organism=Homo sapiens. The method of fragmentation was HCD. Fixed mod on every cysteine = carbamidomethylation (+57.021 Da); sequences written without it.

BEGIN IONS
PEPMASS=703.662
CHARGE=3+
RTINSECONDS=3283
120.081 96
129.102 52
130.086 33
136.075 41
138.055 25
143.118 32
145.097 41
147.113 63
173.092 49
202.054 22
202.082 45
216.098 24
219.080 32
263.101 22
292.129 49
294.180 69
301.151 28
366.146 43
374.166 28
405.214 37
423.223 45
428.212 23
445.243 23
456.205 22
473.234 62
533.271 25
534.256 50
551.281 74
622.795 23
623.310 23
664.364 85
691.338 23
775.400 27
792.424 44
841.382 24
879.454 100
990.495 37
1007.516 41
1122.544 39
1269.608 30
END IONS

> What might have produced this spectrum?
#1 ASSNVFSM[+15.9949]FDQSQIQEFK	90%

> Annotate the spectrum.
147.113,y1
294.180,y2
423.223,y3
551.281,y4
664.364,y5
792.424,y6
879.454,y7
1007.516,y8
1122.544,y9
1269.608,y10
129.102,y1-H2O
130.086,y1-NH3
405.214,y3-H2O
533.271,y4-H2O
534.256,y4-NH3
775.400,y6-NH3
990.495,y8-NH3
202.082,internal-SN
216.098,internal-QS
263.101,internal-FD
301.151,internal-SNV
120.081,immonium F

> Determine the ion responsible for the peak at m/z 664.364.
m/z 664.364: y5, the last 5 residues (IQEFK), charge 1+.

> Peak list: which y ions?
y1, y2, y3, y4, y5, y6, y7, y8, y9 and y10.

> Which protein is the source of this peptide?
Myosin regulatory light chain 10 (MYL10, Q9BUA6), residues 39 to 56.

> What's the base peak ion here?
The m/z 879.454 peak is y7, meaning the last 7 residues (SQIQEFK), charge 1+.